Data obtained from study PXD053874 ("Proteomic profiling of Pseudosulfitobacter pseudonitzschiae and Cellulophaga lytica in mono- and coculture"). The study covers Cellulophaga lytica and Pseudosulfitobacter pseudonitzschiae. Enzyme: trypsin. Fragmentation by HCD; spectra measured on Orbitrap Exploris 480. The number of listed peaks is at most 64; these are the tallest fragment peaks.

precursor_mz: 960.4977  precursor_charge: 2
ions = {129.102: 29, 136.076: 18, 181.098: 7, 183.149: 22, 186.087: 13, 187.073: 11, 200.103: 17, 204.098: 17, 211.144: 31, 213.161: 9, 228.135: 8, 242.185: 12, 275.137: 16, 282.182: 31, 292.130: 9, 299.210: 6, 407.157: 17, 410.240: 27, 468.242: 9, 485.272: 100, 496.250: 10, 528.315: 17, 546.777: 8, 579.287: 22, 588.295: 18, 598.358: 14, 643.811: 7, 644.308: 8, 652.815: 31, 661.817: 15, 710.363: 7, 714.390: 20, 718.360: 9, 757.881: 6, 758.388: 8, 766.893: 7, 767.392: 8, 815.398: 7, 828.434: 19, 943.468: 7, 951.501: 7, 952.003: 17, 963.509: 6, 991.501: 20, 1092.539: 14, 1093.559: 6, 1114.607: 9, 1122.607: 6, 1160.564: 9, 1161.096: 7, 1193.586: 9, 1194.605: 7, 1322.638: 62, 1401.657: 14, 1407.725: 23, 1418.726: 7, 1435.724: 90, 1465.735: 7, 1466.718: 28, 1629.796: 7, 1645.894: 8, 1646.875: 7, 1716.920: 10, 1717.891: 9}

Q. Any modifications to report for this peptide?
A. None.

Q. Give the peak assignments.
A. 204.10 -> y2, 275.14 -> y3, 485.27 -> y5, 598.36 -> y6, 714.39 -> b6, 828.43 -> b7, 991.50 -> b8, 496.25 -> b8^2+, 1092.54 -> b9, 546.78 -> b9^2+, 1193.59 -> b10, 1322.64 -> b11, 661.82 -> b11^2+, 1435.72 -> b12, 718.36 -> b12^2+, 766.89 -> b13^2+, 1716.92 -> b15, 186.09 -> y2-H2O, 187.07 -> y2-NH3, 468.24 -> y5-NH3, 710.36 -> y7-NH3, 588.30 -> b10-H2O^2+, 652.82 -> b11-H2O^2+, 757.88 -> b13-H2O^2+, 758.39 -> b13-NH3^2+, 963.51 -> a8, 1407.73 -> a12, 951.50 -> precursor-H2O^2+, 183.15 -> internal LP-CO, 200.10 -> internal AQ, 211.14 -> internal LP, 228.14 -> internal IN, 282.18 -> internal PLA, 410.24 -> internal PLAQ, 136.08 -> imm Y, 767.39 -> b13^2+ iso1

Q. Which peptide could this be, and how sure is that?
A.
#1 RQTNTINYTTELPLAQG (prob. 99%)